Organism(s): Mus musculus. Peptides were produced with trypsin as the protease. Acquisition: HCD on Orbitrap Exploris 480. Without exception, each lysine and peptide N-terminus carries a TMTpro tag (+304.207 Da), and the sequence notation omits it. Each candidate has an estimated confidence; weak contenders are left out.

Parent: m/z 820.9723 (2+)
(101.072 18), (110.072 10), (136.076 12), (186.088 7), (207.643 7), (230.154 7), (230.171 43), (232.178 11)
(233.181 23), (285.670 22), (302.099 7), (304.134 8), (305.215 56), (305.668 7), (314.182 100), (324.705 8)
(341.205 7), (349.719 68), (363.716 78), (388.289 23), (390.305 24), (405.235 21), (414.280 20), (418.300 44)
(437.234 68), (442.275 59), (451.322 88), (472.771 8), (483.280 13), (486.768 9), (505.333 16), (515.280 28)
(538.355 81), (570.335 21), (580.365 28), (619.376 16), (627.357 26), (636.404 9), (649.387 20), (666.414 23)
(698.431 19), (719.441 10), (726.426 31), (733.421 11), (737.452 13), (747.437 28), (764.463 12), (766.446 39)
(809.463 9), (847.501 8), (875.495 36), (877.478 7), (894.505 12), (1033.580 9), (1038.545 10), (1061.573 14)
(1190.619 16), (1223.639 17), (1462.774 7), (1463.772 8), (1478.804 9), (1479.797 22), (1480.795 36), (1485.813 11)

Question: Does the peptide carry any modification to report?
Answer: No.

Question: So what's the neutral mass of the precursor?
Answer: 1639.930 Da, i.e. (m/z − 1.00728) × 2.

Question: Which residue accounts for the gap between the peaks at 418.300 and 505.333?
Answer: The gap comes to 87.033. The residue that fits is serine (S), residue mass 87.032.

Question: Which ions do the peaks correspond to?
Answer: y1 (451.322); y2 (580.365); y3 (766.446); y4 (894.505); y7 (1223.639); b1 (418.300); b2 (505.333); b3 (619.376); b4 (747.437); b5 (875.495); b6 (1061.573); b7 (1190.619); y4-NH3 (877.478); a1 (390.305); a4 (719.441); a5 (847.501); a6 (1033.580); immonium Q (101.072); tag ion (305.215)

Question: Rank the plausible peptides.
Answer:
#1 LSNQQWEK | 99%

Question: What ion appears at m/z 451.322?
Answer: That's y1 at m/z 451.322, in other words the last residue (K), charge 1+.